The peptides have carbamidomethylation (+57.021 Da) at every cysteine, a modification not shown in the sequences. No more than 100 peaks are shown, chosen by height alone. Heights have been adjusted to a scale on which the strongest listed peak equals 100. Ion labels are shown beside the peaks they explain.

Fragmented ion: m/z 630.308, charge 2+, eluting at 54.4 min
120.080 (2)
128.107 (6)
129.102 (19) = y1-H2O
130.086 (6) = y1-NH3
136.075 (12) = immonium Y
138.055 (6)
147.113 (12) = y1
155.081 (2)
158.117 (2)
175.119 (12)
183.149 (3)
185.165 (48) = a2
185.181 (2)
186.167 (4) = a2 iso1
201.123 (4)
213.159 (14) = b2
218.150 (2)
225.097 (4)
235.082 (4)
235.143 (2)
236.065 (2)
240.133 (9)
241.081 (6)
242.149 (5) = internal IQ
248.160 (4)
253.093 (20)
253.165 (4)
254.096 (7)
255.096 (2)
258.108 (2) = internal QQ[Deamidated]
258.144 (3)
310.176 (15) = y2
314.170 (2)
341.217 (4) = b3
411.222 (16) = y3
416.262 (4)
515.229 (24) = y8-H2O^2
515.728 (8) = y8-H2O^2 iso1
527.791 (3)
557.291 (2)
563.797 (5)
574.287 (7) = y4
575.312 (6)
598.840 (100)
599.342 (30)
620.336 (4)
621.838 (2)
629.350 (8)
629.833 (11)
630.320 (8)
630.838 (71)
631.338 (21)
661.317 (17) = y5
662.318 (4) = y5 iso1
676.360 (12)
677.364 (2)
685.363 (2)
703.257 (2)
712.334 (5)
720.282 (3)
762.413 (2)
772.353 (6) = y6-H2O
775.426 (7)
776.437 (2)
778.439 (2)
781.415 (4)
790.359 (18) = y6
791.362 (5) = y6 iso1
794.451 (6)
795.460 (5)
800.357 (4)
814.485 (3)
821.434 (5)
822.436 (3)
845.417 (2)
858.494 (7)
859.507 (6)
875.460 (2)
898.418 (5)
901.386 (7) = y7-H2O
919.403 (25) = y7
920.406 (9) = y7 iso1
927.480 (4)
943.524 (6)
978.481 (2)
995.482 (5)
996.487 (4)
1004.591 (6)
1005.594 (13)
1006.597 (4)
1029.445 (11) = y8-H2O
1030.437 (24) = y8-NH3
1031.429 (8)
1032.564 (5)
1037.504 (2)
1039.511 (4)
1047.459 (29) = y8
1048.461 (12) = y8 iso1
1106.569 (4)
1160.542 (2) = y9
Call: VIQQ[Deamidated]ESYTYK
Probability correct: 99%
Calculated monoisotopic mass: 1258.6081 Da | Explained intensity: 40% | Bonds covered: 9 of 9 | Protein's organism: Homo sapiens | Measured neutral mass: 1258.601 Da | Order taken from the database: none

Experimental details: The analysed material came from Homo sapiens. Sample details: run type: fraction series; strain: HEK293; material: cells; dose: 250 µg peptide; fraction: 05. Proteins were subjected to digestion with trypsin. Fragmented using HCD.